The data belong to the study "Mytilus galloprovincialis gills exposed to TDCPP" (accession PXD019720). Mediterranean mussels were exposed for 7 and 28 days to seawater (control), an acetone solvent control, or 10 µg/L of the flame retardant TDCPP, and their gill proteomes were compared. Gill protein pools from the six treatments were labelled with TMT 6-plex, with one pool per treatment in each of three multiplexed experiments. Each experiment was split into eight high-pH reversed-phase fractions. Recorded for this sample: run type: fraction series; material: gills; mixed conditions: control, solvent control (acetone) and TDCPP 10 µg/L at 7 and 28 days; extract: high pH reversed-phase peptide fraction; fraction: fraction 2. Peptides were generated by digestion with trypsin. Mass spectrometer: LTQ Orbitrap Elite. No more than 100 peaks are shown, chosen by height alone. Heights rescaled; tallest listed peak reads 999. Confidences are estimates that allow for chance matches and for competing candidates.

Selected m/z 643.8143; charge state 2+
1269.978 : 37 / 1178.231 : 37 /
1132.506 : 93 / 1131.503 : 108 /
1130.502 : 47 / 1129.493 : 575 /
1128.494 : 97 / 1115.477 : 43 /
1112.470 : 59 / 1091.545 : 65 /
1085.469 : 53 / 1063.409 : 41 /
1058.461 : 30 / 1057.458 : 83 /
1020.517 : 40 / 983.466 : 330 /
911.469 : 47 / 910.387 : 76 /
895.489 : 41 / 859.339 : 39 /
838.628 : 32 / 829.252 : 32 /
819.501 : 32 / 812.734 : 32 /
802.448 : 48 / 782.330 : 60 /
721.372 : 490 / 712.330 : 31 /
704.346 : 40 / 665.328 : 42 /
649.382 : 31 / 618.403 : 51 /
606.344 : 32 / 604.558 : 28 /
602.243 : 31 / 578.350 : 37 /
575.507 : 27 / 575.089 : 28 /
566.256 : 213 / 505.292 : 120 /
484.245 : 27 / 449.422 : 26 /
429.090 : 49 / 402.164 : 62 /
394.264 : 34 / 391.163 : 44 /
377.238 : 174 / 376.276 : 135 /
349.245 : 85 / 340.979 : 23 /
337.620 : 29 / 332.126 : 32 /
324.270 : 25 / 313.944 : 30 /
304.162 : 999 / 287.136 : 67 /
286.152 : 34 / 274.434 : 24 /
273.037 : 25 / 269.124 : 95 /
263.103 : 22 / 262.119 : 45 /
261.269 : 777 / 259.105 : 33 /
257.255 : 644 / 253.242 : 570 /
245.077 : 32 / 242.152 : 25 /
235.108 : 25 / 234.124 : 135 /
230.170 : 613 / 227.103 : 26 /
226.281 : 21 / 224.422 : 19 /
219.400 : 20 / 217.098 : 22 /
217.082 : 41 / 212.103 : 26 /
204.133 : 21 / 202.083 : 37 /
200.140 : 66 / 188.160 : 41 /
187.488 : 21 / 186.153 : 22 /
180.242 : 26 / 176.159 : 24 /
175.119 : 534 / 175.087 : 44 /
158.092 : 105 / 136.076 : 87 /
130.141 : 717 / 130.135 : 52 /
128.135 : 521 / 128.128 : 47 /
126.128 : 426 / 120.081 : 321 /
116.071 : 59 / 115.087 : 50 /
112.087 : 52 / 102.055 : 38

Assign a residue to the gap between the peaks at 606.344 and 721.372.
The gap amounts to 115.028; the matching residue is aspartate (D) at residue mass 115.027.

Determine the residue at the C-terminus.
Residue: arginine (R).

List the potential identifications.
(+229.16)-FQTDFDER (prob. 0.98)

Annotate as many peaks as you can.
102.055: Imm-E; 112.087: Imm-R-NH3; 120.081: Imm-F; 126.128: reporter; 128.128: reporter; 128.135: reporter; 130.135: reporter; 130.141: reporter; 158.092: y(1)-NH3; 175.119: y(1); 230.170: intact tag; 286.152: y(2)-H2O; 287.136: y(2)-NH3; 304.162: y(2); 349.245: a(1); 377.238: b(1); 402.164: y(3)-NH3; 505.292: b(2); 566.256: y(4); 578.350: a(3); 606.344: b(3); 704.346: b(4)-NH3; 721.372: b(4); 782.330: y(6); 910.387: y(7); 983.466: b(6)

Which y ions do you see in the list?
y1, y2, y4, y6 and y7.

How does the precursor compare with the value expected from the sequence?
Against the calculated m/z of 643.8144, the error is -0.1 ppm.